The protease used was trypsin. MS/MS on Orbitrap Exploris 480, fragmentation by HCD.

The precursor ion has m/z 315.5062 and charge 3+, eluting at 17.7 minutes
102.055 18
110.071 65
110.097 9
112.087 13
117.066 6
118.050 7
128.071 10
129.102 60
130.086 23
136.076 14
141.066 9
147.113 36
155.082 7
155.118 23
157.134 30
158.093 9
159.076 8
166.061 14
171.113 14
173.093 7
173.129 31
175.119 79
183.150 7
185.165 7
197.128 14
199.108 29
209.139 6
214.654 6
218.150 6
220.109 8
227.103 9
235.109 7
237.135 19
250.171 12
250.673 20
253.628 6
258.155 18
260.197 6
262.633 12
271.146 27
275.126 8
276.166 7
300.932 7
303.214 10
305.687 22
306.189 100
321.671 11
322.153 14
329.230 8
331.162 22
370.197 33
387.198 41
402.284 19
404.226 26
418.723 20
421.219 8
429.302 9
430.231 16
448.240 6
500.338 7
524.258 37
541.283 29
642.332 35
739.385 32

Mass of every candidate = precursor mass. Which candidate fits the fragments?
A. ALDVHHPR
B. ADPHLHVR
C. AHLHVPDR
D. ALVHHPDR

Answer: D (ALVHHPDR).

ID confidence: confident
Assigned peaks: 110.071 [imm(H)] | 112.087 [imm(R-NH3)] | 157.134 [a2] | 158.093 [y1-NH3] | 175.119 [y1] | 253.628 [y4-H2O++] | 262.633 [y4++] | 322.153 [y5-H2O++] | 331.162 [y5++] | 387.198 [y3] | 524.258 [y4]